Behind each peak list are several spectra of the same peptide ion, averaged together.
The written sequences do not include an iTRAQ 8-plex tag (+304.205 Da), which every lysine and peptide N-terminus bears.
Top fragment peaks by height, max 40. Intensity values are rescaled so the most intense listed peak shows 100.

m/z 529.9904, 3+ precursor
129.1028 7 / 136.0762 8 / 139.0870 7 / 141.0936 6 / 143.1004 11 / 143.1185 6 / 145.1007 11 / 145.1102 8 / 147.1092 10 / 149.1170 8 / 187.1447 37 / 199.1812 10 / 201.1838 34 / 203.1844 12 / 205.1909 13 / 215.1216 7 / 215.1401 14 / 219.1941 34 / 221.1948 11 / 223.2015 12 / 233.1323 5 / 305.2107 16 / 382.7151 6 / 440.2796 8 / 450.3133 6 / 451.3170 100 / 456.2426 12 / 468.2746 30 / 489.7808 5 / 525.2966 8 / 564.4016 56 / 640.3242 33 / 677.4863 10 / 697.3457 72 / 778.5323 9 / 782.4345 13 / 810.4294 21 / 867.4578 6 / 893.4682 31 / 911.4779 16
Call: YGDGITLIK (prob. 99%)
Mods: only the fixed ones; Theoretical neutral mass: 1586.9493 Da; Matched intensity: 66%; Source protein: Transcriptional regulatory protein RcsB (rcsB, P0DMC7); Taxon: Escherichia coli; Residues whose order the peaks leave open: none
Interpreted peaks:
129.1028 7 none / 136.0762 8 Y immonium / 139.0870 7 none / 141.0936 6 none / 143.1004 11 none / 143.1185 6 none / 145.1007 11 none / 145.1102 8 none / 147.1092 10 none / 149.1170 8 none / 187.1447 37 int. IT-CO / 199.1812 10 none / 201.1838 34 none / 203.1844 12 none / 205.1909 13 none / 215.1216 7 none / 215.1401 14 int. IT / 219.1941 34 none / 221.1948 11 none / 223.2015 12 none / 233.1323 5 none / 305.2107 16 tag ion / 382.7151 6 none / 440.2796 8 a1 / 450.3133 6 none / 451.3170 100 y1 / 456.2426 12 none / 468.2746 30 b1 / 489.7808 5 none / 525.2966 8 b2 / 564.4016 56 y2 / 640.3242 33 b3 / 677.4863 10 y3 / 697.3457 72 b4 / 778.5323 9 y4 / 782.4345 13 a5 / 810.4294 21 b5 / 867.4578 6 none / 893.4682 31 b6-H2O / 911.4779 16 b6

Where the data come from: The sample is from Escherichia coli. Precursor fragmentation: HCD.